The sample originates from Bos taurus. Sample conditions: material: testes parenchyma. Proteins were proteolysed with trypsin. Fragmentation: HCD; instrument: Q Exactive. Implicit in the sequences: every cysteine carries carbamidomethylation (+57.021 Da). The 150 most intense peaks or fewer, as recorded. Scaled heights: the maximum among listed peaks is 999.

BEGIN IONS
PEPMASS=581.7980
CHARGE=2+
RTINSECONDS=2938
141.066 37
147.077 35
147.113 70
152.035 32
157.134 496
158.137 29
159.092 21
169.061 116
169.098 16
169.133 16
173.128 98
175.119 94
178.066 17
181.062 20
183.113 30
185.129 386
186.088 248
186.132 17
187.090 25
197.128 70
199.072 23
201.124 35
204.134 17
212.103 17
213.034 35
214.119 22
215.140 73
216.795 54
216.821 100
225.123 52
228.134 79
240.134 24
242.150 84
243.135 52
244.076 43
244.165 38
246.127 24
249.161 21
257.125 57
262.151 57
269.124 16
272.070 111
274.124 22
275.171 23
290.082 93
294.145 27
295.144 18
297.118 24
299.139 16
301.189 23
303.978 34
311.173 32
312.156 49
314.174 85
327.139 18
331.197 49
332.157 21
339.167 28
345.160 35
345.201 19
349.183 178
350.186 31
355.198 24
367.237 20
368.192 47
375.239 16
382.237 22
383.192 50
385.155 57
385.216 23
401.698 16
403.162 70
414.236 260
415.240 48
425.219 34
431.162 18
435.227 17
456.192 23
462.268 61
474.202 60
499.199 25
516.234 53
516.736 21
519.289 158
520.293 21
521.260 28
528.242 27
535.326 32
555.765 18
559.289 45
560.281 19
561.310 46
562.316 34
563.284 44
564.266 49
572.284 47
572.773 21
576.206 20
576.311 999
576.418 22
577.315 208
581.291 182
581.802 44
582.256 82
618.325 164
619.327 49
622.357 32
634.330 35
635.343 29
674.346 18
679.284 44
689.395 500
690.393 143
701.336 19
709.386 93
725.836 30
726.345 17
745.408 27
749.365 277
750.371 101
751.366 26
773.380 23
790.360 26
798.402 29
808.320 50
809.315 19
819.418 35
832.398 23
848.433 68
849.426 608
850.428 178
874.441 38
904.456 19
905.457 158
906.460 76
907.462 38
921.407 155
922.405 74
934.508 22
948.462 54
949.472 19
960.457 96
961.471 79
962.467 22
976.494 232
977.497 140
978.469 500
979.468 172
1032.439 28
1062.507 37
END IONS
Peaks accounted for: [(157.134, "a2"), (158.137, "a2 M+1"), (173.128, "internal-IS-28"), (175.119, "y1"), (183.113, "internal-IS-18"), (185.129, "b2"), (186.132, "b2 M+1"), (201.124, "internal-IS"), (215.140, "internal-LE-28"), (225.123, "internal-LE-18"), (228.134, "internal-IGG"), (243.135, "internal-LE"), (246.127, "internal-CI-28"), (262.151, "y2"), (272.070, "internal-EC-18"), (274.124, "internal-CI"), (290.082, "internal-EC"), (314.174, "b3"), (332.157, "y3-17"), (345.201, "y7^2+"), (349.183, "y3"), (350.186, "y3 M+1"), (385.155, "internal-LEC-18"), (403.162, "internal-LEC"), (425.219, "y8^2+"), (456.192, "b4-18"), (462.268, "y4"), (474.202, "b4"), (519.289, "y5"), (520.293, "y5 M+1"), (559.289, "y6-17"), (576.311, "y6"), (577.315, "y6 M+1"), (581.802, "parent^2+"), (689.395, "y7"), (690.393, "y7 M+1"), (701.336, "b7"), (832.398, "y8-17"), (849.426, "y8"), (850.428, "y8 M+1"), (960.457, "y9-18"), (978.469, "y9"), (979.468, "y9 M+1")]
Match: ALECIGGISSR
Probability: 0.99
Formula: C47H83N15O17S
Monoisotopic mass: 1161.5812 Da
Bonds covered: 9 of 10
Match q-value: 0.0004
Taxon: Bos taurus
Observed mass: 1161.581 Da
Likely also present: GQAGVM[+15.9949]GFPGPK/2 at m/z 581.29, with y1 147.113, b2 186.088, y2 244.165, b3 257.125, y3 301.189, y7 749.365, y8 848.433, y9 905.457, y10 976.494